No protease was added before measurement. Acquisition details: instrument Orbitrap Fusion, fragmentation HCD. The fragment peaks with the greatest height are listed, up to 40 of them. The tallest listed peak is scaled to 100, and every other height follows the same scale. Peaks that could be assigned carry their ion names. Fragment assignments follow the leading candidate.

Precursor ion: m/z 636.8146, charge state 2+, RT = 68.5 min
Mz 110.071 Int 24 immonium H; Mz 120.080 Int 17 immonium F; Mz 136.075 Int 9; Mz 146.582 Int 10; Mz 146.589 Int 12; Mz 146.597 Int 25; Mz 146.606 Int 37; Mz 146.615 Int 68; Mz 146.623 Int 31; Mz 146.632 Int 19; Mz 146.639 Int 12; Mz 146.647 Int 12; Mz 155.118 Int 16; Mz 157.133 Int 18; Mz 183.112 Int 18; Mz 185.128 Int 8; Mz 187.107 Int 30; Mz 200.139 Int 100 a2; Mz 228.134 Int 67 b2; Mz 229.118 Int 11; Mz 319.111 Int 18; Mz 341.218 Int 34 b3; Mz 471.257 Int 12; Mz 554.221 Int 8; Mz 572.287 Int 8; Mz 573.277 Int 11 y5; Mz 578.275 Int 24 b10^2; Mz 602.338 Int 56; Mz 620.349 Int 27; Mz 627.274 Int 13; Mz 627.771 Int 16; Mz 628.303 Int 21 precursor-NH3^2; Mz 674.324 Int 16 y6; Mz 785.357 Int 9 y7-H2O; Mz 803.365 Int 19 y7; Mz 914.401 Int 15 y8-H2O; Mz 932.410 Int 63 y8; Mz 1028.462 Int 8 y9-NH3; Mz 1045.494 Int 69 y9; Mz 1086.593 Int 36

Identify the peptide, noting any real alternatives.
NLIEETGHFNV - 0.99

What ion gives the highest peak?
At m/z 200.139: a2, corresponding to the first 2 residues (NL), charge 1+, minus CO.